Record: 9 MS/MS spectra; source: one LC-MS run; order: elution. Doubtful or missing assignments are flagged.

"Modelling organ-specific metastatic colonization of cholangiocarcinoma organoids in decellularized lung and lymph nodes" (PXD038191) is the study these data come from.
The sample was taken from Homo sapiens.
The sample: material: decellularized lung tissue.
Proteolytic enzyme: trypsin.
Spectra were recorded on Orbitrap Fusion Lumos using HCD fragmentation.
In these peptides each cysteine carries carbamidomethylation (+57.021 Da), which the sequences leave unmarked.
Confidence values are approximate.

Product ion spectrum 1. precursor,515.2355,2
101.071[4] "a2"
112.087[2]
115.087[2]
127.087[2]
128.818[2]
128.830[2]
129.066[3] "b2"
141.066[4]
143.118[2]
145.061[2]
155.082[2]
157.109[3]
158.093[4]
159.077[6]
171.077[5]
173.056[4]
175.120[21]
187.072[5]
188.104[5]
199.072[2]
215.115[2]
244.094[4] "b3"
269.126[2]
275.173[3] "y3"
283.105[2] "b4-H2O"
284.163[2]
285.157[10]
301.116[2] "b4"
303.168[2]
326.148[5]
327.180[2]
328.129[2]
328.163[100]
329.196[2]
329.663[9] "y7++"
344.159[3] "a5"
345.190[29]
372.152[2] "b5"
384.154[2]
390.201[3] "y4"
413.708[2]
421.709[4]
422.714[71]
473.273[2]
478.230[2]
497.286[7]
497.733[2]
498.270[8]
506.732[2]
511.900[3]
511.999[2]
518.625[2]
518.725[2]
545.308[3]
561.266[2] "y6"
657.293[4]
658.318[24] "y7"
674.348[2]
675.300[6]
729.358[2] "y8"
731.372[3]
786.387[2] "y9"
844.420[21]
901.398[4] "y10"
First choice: GAN(deam)GAPGNDGAK
P(correct): 0.90

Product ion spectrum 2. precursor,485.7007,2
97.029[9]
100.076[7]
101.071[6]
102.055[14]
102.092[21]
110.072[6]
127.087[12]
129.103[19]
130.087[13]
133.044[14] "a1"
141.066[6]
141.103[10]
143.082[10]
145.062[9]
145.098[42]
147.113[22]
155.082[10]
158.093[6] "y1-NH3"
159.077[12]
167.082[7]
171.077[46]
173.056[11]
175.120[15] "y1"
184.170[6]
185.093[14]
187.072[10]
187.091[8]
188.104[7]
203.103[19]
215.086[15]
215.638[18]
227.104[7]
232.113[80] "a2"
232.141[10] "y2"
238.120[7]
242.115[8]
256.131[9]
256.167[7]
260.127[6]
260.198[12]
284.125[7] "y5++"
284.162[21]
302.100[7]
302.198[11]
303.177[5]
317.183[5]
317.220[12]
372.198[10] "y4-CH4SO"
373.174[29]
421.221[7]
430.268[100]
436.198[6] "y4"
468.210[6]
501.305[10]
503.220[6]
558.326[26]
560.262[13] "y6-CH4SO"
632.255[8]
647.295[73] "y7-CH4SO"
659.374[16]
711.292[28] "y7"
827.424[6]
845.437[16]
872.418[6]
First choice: CVSGMGM(ox)GR
P(correct): 0.65
Other possibilities: CVSGM(ox)GMGR, 0.10

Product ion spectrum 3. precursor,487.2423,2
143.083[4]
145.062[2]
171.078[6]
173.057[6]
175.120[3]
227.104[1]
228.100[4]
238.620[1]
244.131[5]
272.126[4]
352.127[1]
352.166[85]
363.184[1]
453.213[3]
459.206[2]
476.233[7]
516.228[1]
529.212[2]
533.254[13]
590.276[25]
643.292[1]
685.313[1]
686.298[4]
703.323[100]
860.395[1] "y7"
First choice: LGEQN(deam)FHK
P(correct): 0.20
Other possibilities: LGEQ(deam)NFHK, 0.10

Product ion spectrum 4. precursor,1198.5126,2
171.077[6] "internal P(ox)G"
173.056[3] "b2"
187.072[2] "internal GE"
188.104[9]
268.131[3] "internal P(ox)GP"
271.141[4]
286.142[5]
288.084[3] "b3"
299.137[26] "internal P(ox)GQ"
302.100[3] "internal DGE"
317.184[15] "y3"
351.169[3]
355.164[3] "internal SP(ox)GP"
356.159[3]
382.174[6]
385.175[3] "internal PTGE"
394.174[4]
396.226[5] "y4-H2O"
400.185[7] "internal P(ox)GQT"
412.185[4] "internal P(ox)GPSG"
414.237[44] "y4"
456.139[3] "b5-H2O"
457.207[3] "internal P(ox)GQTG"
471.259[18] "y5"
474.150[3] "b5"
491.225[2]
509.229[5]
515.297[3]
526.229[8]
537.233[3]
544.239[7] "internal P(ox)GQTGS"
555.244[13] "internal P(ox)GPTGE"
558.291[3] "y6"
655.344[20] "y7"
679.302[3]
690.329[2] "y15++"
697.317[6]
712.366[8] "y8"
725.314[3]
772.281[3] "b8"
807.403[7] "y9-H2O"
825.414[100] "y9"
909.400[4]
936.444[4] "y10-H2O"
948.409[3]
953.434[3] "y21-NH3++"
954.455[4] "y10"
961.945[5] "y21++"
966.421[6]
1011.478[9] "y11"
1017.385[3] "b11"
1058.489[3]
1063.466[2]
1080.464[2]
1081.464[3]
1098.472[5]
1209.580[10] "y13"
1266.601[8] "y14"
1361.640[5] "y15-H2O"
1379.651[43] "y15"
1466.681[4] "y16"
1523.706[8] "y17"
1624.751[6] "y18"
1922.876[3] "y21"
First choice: GDDGEP(ox)GQTGSP(ox)GPTGEP(ox)GPSGPP(ox)GK
P(correct): 0.70

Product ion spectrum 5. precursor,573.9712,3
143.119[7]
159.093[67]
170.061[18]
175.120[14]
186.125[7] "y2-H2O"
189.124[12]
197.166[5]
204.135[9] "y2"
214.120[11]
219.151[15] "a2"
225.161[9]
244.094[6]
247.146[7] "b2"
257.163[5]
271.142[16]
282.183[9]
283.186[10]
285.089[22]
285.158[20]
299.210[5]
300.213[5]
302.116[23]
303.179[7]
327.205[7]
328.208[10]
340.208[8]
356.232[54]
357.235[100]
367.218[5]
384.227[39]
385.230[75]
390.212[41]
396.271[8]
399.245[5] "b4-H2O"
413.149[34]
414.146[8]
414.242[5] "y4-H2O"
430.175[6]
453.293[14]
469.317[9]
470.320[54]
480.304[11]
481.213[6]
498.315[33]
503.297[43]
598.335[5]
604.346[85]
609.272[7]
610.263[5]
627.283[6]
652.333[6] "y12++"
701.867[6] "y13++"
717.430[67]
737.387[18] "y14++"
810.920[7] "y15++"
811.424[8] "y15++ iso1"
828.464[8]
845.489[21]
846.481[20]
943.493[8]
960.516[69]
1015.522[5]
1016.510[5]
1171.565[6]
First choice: VFAVGVRN(deam)IDSEEVGK
P(correct): 0.55

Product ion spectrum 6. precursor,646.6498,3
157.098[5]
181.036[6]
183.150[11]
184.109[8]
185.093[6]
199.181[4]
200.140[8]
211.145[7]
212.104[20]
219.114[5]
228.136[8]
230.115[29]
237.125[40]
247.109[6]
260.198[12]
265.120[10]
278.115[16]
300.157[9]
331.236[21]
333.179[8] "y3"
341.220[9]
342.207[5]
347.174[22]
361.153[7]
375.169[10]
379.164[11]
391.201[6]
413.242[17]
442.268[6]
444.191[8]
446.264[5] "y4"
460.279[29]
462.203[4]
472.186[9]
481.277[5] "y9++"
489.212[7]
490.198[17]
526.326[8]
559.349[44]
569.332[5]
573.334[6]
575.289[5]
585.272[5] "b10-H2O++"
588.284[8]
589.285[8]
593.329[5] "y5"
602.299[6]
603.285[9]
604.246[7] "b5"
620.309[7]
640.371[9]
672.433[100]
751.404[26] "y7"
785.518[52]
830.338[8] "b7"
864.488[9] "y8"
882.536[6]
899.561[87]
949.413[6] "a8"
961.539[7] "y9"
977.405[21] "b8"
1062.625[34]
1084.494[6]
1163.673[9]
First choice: SDTYHPEFPLGTFIGEK
P(correct): 0.90

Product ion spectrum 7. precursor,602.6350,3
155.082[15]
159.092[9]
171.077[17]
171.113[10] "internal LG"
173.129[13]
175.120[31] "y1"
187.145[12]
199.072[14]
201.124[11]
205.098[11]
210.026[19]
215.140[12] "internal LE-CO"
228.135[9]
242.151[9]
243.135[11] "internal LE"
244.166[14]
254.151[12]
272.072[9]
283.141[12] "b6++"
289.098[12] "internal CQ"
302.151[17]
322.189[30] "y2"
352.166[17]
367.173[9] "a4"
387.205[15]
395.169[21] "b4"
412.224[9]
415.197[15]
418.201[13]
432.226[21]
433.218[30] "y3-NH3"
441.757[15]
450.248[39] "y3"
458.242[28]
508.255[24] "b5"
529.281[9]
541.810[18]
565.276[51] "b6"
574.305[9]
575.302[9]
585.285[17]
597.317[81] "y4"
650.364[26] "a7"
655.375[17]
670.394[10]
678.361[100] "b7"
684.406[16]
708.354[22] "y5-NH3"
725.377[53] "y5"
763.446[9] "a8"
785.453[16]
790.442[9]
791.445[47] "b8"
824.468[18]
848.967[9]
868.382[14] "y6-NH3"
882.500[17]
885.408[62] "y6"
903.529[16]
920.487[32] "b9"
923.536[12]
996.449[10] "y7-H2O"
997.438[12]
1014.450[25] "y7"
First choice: DAAHLGLLECQFQFR picked at isotope +1
P(correct): 0.99

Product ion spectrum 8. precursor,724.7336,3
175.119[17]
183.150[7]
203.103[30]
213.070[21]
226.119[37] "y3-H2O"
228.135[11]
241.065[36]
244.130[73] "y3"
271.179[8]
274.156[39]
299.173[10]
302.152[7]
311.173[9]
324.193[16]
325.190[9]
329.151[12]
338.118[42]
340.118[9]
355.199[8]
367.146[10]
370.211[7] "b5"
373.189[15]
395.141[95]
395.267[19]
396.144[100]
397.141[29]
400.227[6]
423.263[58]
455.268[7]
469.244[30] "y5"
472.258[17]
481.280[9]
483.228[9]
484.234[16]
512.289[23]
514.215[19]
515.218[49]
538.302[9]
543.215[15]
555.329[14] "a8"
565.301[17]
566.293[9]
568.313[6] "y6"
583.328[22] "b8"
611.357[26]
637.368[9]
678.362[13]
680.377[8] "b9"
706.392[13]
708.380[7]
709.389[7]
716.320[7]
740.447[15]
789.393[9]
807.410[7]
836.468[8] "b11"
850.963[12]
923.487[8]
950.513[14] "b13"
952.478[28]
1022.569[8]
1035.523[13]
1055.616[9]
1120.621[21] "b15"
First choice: AGAGLGGVPGVGGLGVSAGAVVPQPGA
P(correct): 0.90

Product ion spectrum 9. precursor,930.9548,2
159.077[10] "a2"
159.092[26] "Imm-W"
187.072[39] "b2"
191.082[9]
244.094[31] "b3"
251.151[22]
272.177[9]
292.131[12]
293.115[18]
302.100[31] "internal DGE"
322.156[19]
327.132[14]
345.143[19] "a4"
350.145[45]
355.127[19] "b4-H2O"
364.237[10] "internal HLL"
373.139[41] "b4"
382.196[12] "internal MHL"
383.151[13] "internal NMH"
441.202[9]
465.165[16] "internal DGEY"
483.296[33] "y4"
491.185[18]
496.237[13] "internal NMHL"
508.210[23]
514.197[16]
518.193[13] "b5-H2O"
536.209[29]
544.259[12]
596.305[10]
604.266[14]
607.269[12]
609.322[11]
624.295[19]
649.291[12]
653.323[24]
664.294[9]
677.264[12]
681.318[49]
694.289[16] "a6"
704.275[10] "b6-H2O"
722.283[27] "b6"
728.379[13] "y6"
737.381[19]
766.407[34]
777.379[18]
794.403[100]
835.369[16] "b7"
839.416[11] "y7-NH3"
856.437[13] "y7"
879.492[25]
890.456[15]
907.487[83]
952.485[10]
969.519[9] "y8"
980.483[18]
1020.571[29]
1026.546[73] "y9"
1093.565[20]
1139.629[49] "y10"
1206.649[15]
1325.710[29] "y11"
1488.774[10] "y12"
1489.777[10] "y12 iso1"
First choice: ADGEYWLGLQNMHLLT
P(correct): 0.99